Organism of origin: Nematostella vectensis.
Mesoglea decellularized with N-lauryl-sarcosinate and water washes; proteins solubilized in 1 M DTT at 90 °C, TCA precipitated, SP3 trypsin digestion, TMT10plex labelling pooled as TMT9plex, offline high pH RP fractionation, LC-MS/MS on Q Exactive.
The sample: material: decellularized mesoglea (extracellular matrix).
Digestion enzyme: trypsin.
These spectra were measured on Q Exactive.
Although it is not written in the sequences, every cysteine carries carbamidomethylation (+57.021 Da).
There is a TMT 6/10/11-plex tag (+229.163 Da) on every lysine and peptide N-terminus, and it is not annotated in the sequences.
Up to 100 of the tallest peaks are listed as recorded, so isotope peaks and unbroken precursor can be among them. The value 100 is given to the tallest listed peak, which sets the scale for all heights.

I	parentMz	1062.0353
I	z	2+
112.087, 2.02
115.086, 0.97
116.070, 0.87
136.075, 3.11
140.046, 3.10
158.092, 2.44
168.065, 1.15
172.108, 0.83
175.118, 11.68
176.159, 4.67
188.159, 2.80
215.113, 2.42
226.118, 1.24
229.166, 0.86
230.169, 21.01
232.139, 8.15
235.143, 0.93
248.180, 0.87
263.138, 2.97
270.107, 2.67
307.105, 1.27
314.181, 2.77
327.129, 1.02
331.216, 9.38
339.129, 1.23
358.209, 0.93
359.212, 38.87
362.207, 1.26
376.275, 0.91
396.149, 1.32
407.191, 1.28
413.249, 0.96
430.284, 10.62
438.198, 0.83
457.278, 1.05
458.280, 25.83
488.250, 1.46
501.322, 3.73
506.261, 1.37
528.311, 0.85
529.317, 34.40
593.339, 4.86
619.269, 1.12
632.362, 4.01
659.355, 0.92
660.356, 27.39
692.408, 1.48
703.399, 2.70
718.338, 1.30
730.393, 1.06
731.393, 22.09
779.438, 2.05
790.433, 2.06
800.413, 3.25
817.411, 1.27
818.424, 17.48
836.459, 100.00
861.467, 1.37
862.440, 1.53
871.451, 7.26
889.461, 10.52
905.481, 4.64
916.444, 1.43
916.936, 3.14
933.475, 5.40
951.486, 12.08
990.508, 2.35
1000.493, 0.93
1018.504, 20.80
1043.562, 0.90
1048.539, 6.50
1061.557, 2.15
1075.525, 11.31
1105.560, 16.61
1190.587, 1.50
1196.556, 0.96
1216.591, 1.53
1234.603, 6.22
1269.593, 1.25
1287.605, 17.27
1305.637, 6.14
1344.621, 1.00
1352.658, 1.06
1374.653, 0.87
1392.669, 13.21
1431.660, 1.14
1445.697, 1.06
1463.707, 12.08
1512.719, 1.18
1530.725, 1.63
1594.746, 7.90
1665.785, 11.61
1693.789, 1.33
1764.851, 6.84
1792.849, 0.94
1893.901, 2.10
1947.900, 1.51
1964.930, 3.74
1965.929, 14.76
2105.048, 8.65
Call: EVAMASAEGPDGSVYVVGR, very strong, 99%
Formula: C88[13C]4H148N23[15N]O31S | Calculated mass: 2122.0568 Da | Precursor mass error: -0.3 ppm | Protein: SCP domain-containing protein (NEMVEDRAFT_v1g214210, A7SLP0) | Location: 109-127 | Residues whose order the peaks leave open: none
Annotation: 836.459 is y_8, 359.212 is b_1, 529.317 is b_3, 660.356 is b_4, 458.280 is b_2, 731.393 is b_5, 230.169 is whole tag, 1018.504 is b_8, 818.424 is b_6, 1287.605 is b_11, 1105.560 is y_11, 1392.669 is y_14, 1463.707 is y_15, 951.486 is y_9, 175.118 is y_1, 1665.785 is y_17, 1075.525 is b_9, 889.461 is b_7, 331.216 is a_1, 232.139 is y_2, 1594.746 is y_16, 871.451 is b_7-H2O, 1764.851 is y_18, 1048.539 is y_10, 1234.603 is y_12, 1305.637 is y_13, 933.475 is y_9-H2O, 593.339 is y_5, 632.362 is a_4, 501.322 is a_3, 800.413 is b_6-H2O, 136.075 is immonium Y, 263.138 is int. VY, 314.181 is y_3-NH3, 703.399 is a_5, 270.107 is int. GPD, 158.092 is y_1-NH3, 215.113 is y_2-NH3, 990.508 is a_8, 790.433 is a_6, 779.438 is y_7, 112.087 is immonium R-NH3, 1530.725 is b_14, 1216.591 is y_12-H2O, 692.408 is y_6, 861.467 is a_7, 1693.789 is b_15, 407.191 is int. GSVY, 362.207 is int. VYV, 1269.593 is b_11-H2O, 1512.719 is b_14-H2O, 1431.660 is b_13, 619.269 is int. PDGSVY, 1445.697 is y_15-H2O, 327.129 is int. GPDG, 1344.621 is b_12, 413.249 is y_4-NH3, 1792.849 is b_16, 1000.493 is b_8-H2O, 235.143 is int. VY-CO, 1374.653 is y_14-H2O